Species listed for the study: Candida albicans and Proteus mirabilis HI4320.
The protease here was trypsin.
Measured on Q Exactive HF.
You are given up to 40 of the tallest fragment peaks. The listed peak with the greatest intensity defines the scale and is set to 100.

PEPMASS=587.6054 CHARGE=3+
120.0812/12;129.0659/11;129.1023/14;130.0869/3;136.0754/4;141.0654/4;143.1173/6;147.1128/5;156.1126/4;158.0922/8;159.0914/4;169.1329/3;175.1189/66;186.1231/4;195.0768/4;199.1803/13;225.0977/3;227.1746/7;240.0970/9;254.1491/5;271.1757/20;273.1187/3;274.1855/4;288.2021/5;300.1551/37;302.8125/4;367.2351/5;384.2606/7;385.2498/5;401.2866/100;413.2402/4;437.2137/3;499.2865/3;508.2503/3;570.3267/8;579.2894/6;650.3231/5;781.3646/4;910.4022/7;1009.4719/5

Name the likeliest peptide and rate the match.
EQGVNSHVEMAAAFDR
P(correct): 0.99

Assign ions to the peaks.
120.0812: imm(F) | 158.0922: y(1)-NH3 | 175.1189: y(1) | 240.0970: b(2)-H2O | 273.1187: y(2)-NH3 | 437.2137: y(3) | 508.2503: y(4) | 579.2894: y(5) | 650.3231: y(6) | 781.3646: y(7) | 910.4022: y(8) | 1009.4719: y(9)

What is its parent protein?
Phosphoribosylformylglycinamidine synthase (purL, B4EZW3, Proteus mirabilis), residues 1048 to 1063.